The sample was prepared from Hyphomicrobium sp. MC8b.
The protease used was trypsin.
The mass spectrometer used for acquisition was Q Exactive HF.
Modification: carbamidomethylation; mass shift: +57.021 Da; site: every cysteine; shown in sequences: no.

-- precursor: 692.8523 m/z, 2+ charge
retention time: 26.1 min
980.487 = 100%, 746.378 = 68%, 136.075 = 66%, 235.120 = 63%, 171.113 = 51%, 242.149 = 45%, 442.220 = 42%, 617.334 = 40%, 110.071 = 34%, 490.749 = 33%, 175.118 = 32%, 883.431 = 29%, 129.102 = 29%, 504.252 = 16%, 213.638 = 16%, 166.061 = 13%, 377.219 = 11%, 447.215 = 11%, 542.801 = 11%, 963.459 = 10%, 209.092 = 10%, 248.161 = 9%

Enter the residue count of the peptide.
13 residues in total.

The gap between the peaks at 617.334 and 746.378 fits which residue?
Delta = 129.044; match: glutamine (Q) with deamidation (residue mass 129.043).

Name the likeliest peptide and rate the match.
LGAYPHQ(+0.98)LSGGQR (99%)

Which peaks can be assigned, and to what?
y1 175.118 | y5 504.252 | y6 617.334 | y7 746.378 | y8 883.431 | y8(2+) 442.220 | y9 980.487 | y9(2+) 490.749 | b2 171.113 | b3 242.149 | y9-NH3 963.459 | int(PH) 235.120 | H immonium 110.071 | Y immonium 136.075